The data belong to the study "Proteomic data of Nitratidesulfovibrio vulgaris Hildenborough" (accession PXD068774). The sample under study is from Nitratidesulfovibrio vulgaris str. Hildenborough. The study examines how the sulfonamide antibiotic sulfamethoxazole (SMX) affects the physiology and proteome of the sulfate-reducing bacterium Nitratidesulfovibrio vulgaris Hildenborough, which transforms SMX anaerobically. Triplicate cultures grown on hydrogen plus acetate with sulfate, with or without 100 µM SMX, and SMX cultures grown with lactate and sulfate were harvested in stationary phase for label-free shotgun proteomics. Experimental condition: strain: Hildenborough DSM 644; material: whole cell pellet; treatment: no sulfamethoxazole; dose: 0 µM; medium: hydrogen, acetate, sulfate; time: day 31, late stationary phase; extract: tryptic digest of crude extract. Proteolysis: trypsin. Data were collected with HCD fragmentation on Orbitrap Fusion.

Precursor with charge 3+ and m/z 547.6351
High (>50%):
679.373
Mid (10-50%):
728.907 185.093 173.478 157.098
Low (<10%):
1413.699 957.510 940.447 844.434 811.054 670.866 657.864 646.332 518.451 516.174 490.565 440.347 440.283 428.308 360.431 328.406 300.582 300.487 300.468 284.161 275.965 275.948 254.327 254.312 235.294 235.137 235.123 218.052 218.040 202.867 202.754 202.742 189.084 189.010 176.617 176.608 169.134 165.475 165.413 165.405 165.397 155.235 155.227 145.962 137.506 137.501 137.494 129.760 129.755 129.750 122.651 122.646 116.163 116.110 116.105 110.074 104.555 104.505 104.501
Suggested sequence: SPVPFRIPTTGGQQR 90%
PTMs: none
Molecular formula: C72H117N23O21
Error: +2.5 ppm
Intensity explained: 47%
Backbone bonds with an ion: 5 of 14
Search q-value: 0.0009
Source protein: Nitrate reductase, gamma subunit, putative (DVU_1290, Q72CJ3)
Position in protein: 53-67
Protein's organism: Nitratidesulfovibrio vulgaris
Peaks accounted for: 646.332 (y6), 844.434 (y8 +PT), 957.510 (y9 +I), 679.373 (y12++ +PFR), 728.907 (y13++ +V), 185.093 (b2 +SP), 284.161 (b3 +V), 670.866 (y12-NH3++), 157.098 (a2)